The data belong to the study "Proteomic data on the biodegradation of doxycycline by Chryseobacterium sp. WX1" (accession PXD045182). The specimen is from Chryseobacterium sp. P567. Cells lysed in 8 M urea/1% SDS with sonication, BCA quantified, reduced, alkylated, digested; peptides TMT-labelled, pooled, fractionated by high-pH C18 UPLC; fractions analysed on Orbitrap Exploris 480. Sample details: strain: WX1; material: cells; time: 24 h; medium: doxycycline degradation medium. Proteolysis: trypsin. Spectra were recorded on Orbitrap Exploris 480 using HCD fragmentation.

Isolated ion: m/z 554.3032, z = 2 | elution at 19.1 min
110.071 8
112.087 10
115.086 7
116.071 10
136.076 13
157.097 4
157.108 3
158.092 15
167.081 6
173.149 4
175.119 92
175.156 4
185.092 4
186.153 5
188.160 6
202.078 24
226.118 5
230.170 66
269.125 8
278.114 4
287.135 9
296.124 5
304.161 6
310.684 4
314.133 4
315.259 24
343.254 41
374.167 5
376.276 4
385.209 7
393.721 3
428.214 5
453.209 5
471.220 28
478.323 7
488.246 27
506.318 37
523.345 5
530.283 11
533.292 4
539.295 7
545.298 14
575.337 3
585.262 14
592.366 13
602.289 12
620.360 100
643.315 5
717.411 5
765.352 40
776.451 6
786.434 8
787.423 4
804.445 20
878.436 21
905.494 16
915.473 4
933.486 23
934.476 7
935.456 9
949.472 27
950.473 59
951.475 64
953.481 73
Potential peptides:
1) (tmt)-LYNPSER: 0.98
Modified residues: a TMT 6/10/11-plex tag on the N-terminus
Elemental formula: C46[13C]4H79N12[15N]O15
Theoretical neutral mass: 1106.5923 Da
Error: -0.4 ppm
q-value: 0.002
Annotated peaks: imm. R-NH3 112.09; imm. Y 136.08; internal PS-CO 157.10; y1-H2O 157.11; y1-NH3 158.09; internal PS-H2O 167.08; y1 175.12; internal PS 185.09; intact tag 230.17; internal YN 278.11; y2-NH3 287.14; internal PSE-H2O 296.12; y2 304.16; internal PSE 314.13; a1 315.26; b1 343.25; y3-NH3 374.17; y4-NH3 471.22; a2 478.32; y4 488.25; b2 506.32; precursor-H2O^2 545.30; y5-NH3 585.26; a3 592.37; y5 602.29; b3 620.36; b4 717.41; y6 765.35; a5 776.45; b5-H2O 786.43; b5-NH3 787.42; b5 804.45; a6 905.49; b6-H2O 915.47; b6 933.49